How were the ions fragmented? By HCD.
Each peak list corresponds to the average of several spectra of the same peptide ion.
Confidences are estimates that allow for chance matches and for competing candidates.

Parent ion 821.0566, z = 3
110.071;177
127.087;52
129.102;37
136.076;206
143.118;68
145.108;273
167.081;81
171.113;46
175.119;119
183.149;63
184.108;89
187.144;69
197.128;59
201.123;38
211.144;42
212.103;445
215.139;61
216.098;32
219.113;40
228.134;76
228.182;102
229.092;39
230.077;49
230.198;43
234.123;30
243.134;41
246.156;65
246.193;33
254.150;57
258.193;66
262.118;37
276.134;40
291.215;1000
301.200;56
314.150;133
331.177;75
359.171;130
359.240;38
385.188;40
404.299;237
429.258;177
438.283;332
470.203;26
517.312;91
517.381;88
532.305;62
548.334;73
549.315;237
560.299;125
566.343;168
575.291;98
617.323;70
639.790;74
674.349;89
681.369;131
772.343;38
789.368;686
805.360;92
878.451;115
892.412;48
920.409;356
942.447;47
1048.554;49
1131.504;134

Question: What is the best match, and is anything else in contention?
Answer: [iTRAQ4plex]-LGNMGGDMPNFAGLGGM[Oxidation]DQFK[iTRAQ4plex] (0.99)

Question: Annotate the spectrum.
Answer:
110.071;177 n/a
127.087;52 n/a
129.102;37 n/a
136.076;206 n/a
143.118;68 internal GL-CO
145.108;273 intact tag
167.081;81 n/a
171.113;46 internal GL
175.119;119 n/a
183.149;63 n/a
184.108;89 internal PN-CO
187.144;69 n/a
197.128;59 n/a
201.123;38 n/a
211.144;42 n/a
212.103;445 internal PN
215.139;61 n/a
216.098;32 n/a
219.113;40 internal FA
228.134;76 internal GLG
228.182;102 n/a
229.092;39 n/a
230.077;49 internal GGD
230.198;43 a1
234.123;30 internal NF-CO
243.134;41 n/a
246.156;65 n/a
246.193;33 n/a
254.150;57 n/a
258.193;66 b1
262.118;37 internal NF
276.134;40 internal QF
291.215;1000 y1
301.200;56 n/a
314.150;133 n/a
331.177;75 n/a
359.171;130 internal PNF
359.240;38 n/a
385.188;40 n/a
404.299;237 n/a
429.258;177 b3
438.283;332 y2
470.203;26 n/a
517.312;91 n/a
517.381;88 n/a
532.305;62 a4
548.334;73 y3-H2O
549.315;237 y3-NH3
560.299;125 b4
566.343;168 y3
575.291;98 n/a
617.323;70 b5
639.790;74 n/a
674.349;89 n/a
681.369;131 y4
772.343;38 b7-NH3
789.368;686 b7
805.360;92 n/a
878.451;115 y7-CH4SO
892.412;48 a8
920.409;356 b8
942.447;47 y7
1048.554;49 y9-CH4SO
1131.504;134 b10

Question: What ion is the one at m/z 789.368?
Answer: For m/z 789.368, the assignment is b7: the first 7 residues (LGNMGGD), charge 1+.